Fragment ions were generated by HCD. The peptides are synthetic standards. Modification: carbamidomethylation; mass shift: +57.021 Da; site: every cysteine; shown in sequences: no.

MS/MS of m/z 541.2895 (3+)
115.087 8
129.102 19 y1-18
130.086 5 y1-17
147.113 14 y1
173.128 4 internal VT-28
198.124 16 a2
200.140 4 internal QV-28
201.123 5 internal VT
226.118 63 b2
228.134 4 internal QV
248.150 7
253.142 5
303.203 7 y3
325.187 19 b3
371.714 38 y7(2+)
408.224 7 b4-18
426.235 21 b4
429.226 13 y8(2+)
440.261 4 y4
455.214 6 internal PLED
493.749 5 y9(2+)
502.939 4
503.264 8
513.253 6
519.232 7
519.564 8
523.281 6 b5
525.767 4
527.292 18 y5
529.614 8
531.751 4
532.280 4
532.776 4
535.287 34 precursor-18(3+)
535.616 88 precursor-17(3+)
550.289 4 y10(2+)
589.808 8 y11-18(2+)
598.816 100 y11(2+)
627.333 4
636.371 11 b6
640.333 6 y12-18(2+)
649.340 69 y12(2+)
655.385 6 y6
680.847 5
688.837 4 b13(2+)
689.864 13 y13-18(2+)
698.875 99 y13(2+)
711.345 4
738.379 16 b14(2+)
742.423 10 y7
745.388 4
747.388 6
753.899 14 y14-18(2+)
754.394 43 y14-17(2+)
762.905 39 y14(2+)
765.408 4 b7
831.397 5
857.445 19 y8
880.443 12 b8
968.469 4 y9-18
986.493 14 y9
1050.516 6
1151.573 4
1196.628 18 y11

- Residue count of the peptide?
  The peptide has 15 residues.

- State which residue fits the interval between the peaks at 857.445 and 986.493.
  gap=129.048; residue=glutamate (E); residue mass=129.043

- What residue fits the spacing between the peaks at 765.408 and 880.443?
  For a gap of 115.035, the match is aspartate (D), with residue mass 115.027.

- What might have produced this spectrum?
  PQVTPLEDSKSHGVK
P(correct): 99%

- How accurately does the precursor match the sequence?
  The calculated m/z is 541.2897, so the error is -0.3 ppm.

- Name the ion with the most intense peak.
  The peak at m/z 598.816 belongs to y11(2+), i.e. the last 11 residues (PLEDSKSHGVK), charge 2+.

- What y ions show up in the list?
  y1, y3, y4, y5, y6, y7, y8, y9, y10, y11, y12, y13 and y14.

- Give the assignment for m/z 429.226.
  m/z 429.226, ion y8(2+), the last 8 residues (DSKSHGVK), charge 2+.